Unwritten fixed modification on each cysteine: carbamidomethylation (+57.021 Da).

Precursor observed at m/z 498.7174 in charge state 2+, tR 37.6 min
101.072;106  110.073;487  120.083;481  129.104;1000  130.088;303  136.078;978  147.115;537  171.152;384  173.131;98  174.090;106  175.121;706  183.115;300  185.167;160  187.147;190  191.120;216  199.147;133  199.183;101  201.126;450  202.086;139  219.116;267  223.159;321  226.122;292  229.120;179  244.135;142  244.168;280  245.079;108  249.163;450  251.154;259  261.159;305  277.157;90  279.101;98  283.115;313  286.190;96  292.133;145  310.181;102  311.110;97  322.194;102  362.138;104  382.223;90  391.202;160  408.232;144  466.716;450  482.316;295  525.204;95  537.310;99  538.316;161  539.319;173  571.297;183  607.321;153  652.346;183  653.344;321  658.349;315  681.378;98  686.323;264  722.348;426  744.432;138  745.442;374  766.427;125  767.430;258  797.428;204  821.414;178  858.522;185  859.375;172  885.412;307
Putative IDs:
1. M[+15.9949]YDYFNK, 99%
Modified residues: oxidation on M1
Molecular formula: C46H61N9O14S
Theoretical neutral mass: 995.4059 Da
Precursor error: +14.4 ppm
Share of listed intensity explained: 34%
Bond coverage: 5 of 6
Protein match: Arginine repressor (argR, A0AAW9K2H4)
Residues: 141-147
Protein's organism: Carnobacterium maltaromaticum
Neutral mass: 995.420 Da
Peak labels: 120.083 = imm(F) | 129.104 = y1-H2O | 130.088 = y1-NH3 | 136.078 = imm(Y) | 147.115 = y1 | 244.135 = y2-NH3 | 261.159 = y2 | 283.115 = a2 | 311.110 = b2 | 362.138 = b3-CH4SO | 391.202 = y3-NH3 | 408.232 = y3 | 466.716 = precursor-CH4SO^2 | 525.204 = b4-CH4SO | 571.297 = y4 | 686.323 = y5

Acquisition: Sample conditions: material: bacterial cells; medium: meat simulation medium; time: exponential growth phase. The protein sample was treated with trypsin for digestion. The instrument in this experiment was Q Exactive HF-X; ions were fragmented by HCD.